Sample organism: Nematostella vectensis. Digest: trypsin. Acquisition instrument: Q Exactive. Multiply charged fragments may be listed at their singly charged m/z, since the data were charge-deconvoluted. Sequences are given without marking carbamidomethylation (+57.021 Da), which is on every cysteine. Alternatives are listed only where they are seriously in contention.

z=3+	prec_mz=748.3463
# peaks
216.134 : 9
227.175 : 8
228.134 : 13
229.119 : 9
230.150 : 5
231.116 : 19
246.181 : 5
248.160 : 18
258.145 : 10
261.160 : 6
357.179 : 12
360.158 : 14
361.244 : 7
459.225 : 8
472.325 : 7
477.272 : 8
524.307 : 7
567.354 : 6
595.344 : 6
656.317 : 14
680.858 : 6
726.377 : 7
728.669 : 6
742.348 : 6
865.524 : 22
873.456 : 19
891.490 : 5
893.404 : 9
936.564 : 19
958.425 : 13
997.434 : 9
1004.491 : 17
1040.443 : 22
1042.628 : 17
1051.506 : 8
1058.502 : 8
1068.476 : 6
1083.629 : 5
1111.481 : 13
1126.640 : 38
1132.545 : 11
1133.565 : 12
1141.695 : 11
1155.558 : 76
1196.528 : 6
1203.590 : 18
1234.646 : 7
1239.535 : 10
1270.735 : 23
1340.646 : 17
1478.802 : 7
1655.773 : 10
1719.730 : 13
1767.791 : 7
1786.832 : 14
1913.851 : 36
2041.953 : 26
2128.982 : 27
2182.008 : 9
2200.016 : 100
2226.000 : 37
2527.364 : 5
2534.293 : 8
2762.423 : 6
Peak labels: {"y2 +TK": 248.160, "y3 +L": 361.244, "y4 +Y": 524.307, "y5 +A": 595.344, "y6 +M": 726.377, "y7 +F": 873.456, "y8 +M": 1004.491, "y9 +Q": 1132.545, "y10 +A": 1203.590, "y11 +H": 1340.646, "y13 +WE": 1655.773, "y15 +EE": 1913.851, "y16 +K": 2041.953, "y17 +S": 2128.982, "b4": 459.225, "b8": 1040.443, "b9 +A": 1111.481, "b10 +Q": 1239.535, "b14": 1719.730, "y2-H2O": 230.150, "y14-NH3": 1767.791, "parent-H2O+++": 742.348}
Assignment: (carb)-ASKEEWEHAQMFMAYLTK 80%; ASK(carb)EEWEHAQMFMAYLTK 5%
Observed mass: 2242.017 Da